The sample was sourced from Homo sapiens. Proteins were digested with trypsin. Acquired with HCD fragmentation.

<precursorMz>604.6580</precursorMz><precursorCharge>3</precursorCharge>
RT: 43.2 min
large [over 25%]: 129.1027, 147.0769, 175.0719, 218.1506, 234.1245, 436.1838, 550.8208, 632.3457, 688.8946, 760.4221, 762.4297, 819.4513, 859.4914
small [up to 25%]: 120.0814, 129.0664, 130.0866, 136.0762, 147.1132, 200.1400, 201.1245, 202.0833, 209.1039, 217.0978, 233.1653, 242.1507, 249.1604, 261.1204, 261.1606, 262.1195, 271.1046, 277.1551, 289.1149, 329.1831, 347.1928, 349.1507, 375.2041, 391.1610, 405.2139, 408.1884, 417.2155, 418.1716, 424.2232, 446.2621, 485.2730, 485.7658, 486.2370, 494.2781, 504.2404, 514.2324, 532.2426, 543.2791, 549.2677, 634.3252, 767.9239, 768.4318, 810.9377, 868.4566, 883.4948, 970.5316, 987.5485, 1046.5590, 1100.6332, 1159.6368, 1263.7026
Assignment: SSNFLYLQVKGEVEAK (near certain)
Chemical formula: C82H130N20O26
Precursor error: +3.1 ppm
Cleavages seen: 12 of 15
Taxon: Homo sapiens
Residues whose order the peaks leave open: K10-E12
Matched peaks:
* 147.11 = y1 +K
* 218.15 = y2 +A
* 347.19 = y3 +E
* 446.26 = y4 +V
* 760.42 = y7 +KGE
* 859.49 = y8 +V
* 987.55 = y9 +Q
* 494.28 = y9++
* 1100.63 = y10 +L
* 550.82 = y10++
* 1263.70 = y11 +Y
* 688.89 = y12++ +L
* 762.43 = y13++ +F
* 819.45 = y14++ +N
* 175.07 = b2 +SS
* 289.11 = b3 +N
* 436.18 = b4 +F
* 549.27 = b5 +L
* 129.10 = y1-H2O
* 130.09 = y1-NH3
* 200.14 = y2-H2O
* 201.12 = y2-NH3
* 329.18 = y3-H2O
* 970.53 = y9-NH3
* 485.27 = y9-H2O++
* 485.77 = y9-NH3++
* 810.94 = y14-NH3++
* 271.10 = b3-H2O
* 418.17 = b4-H2O
* 532.24 = b5-NH3
* 147.08 = a2
* 261.12 = a3
* 408.19 = a4
* 202.08 = SN internal
* 233.17 = FL-CO internal
* 234.12 = NF-CO internal
* 242.15 = LQ internal
* 249.16 = LY-CO internal
* 261.16 = FL internal
* 262.12 = NF internal
* 277.16 = LY internal
* 349.15 = SNF internal
* 375.20 = NFL internal
* 405.21 = YLQ internal
* 424.22 = FLY internal
* 120.08 = imm(F)
* 136.08 = imm(Y)